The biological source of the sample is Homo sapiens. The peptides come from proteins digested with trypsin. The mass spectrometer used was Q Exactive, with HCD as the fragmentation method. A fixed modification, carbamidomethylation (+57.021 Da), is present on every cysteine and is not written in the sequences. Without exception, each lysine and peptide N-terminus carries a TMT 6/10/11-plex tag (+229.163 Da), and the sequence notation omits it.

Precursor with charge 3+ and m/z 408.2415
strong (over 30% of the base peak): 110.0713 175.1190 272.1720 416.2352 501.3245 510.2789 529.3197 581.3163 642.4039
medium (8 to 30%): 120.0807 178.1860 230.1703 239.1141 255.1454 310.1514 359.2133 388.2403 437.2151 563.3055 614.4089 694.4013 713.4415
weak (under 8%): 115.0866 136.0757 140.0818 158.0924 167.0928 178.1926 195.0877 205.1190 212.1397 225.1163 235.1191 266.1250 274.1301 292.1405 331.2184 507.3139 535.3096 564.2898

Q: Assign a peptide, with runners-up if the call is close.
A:
1. EGLLATHPR | 99%

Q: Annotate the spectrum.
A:
110.0713  immonium H
158.0924  y1-NH3
175.1190  y1
205.1190  y3^2
230.1703  intact tag
235.1191  int(HP)
239.1141  int(TH)
255.1454  y2-NH3
272.1720  y2
292.1405  int(ATH-H2O)
310.1514  int(ATH)
331.2184  a1
359.2133  b1
388.2403  a2
416.2352  b2
501.3245  a3
510.2789  y4
529.3197  b3
563.3055  y5-H2O
564.2898  y5-NH3
581.3163  y5
614.4089  a4
642.4039  b4
694.4013  y6
713.4415  b5